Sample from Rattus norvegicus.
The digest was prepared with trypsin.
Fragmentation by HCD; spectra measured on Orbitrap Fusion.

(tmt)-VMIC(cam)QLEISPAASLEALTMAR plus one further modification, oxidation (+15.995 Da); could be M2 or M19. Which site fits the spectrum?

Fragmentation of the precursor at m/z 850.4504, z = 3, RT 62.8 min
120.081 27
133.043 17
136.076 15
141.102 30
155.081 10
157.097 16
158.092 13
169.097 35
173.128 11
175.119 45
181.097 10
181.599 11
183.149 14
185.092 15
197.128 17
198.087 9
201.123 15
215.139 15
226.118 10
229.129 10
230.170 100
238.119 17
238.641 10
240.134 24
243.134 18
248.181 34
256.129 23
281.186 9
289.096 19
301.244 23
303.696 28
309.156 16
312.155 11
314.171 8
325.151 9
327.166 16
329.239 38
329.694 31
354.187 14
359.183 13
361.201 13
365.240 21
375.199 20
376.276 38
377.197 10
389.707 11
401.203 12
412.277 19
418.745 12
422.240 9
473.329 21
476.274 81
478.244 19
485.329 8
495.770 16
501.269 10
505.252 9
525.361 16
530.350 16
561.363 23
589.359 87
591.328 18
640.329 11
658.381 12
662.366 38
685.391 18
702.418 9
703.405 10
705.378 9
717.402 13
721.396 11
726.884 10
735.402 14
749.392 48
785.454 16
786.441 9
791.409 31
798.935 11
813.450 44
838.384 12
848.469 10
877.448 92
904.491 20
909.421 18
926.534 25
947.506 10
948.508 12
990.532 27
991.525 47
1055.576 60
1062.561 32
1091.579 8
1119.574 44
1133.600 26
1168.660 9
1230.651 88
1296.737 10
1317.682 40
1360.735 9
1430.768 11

On the basis of b3 at 589.359, b5 at 877.448 and y12 at 1230.651, the site that fits is M2, not M19. So it is M2: (tmt)-VM(ox)IC(cam)QLEISPAASLEALTMAR.

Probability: 99%
Peaks accounted for:
m/z 175.119: y1
m/z 377.197: y3
m/z 478.244: y4
m/z 591.328: y5
m/z 662.366: y6
m/z 791.409: y7
m/z 904.491: y8
m/z 991.525: y9
m/z 1062.561: y10
m/z 1133.600: y11
m/z 1230.651: y12
m/z 1317.682: y13
m/z 1430.768: y14
m/z 329.239: b1
m/z 476.274: b2
m/z 589.359: b3
m/z 749.392: b4
m/z 877.448: b5
m/z 990.532: b6
m/z 1119.574: b7
m/z 158.092: y1-NH3
m/z 229.129: y2-NH3
m/z 412.277: b2-CH4SO
m/z 525.361: b3-CH4SO
m/z 685.391: b4-CH4SO
m/z 813.450: b5-CH4SO
m/z 926.534: b6-CH4SO
m/z 1055.576: b7-CH4SO
m/z 1168.660: b8-CH4SO
m/z 301.244: a1
m/z 561.363: a3
m/z 721.396: a4
m/z 1091.579: a7
m/z 141.102: int. PA-CO
m/z 157.097: int. SP-CO
m/z 169.097: int. PA
m/z 173.128: int. IS-CO
m/z 185.092: int. SP
m/z 197.128: int. LT-H2O
m/z 201.123: int. IS
m/z 215.139: int. LT
m/z 238.119: int. SPA-H2O
m/z 240.134: int. PAA
m/z 243.134: int. LE
m/z 256.129: int. SPA
m/z 289.096: int. C(cam)Q
m/z 314.171: int. LEA
m/z 327.166: int. SPAA
m/z 401.203: int. ASLE
m/z 133.043: imm(C(cam))
m/z 230.170: intact tag